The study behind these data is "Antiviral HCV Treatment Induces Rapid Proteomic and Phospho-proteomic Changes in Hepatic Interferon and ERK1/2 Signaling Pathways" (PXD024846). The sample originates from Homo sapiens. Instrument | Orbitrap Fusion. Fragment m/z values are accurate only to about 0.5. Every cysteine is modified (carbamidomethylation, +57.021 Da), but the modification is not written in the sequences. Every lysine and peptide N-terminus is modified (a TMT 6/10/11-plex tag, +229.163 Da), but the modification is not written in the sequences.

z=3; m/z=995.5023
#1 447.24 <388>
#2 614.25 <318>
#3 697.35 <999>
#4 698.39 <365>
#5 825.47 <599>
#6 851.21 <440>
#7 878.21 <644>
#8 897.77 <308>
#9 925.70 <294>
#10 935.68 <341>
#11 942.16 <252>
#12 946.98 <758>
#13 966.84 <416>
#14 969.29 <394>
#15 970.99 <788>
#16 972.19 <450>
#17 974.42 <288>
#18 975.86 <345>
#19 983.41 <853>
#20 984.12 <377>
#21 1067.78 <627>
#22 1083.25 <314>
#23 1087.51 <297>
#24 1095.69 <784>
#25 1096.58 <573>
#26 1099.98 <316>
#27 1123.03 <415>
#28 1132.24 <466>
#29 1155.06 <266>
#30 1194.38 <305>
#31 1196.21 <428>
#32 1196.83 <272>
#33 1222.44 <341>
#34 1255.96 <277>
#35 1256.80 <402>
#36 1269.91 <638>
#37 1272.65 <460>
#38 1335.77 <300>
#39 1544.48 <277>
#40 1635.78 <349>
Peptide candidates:
#1 RIDTPSLEEPS[+79.9663]DLEELEQFAK	65%
#2 RIDTPS[+79.9663]LEEPSDLEELEQFAK	20%
#3 RIDT[+79.9663]PSLEEPSDLEELEQFAK	10%
Positional isomers that this scan does not fully resolve.
Observed mass: 2983.485 Da
Assignments (best match): y2 (447.24) | b3 (614.25) | b12^2 (825.47) | y5 (851.21) | b14-H3PO4^2 (897.77) | b16^2 (1067.78) | b17-H3PO4^2 (1083.25) | y16^2 (1087.51) | b17-H2O^2 (1123.03) | b17^2 (1132.24) | y19-H3PO4^2 (1194.38) | b18^2 (1196.21) | y8 (1222.44) | b20-H3PO4^2 (1255.96) | b19^2 (1269.91) | y9 (1335.77)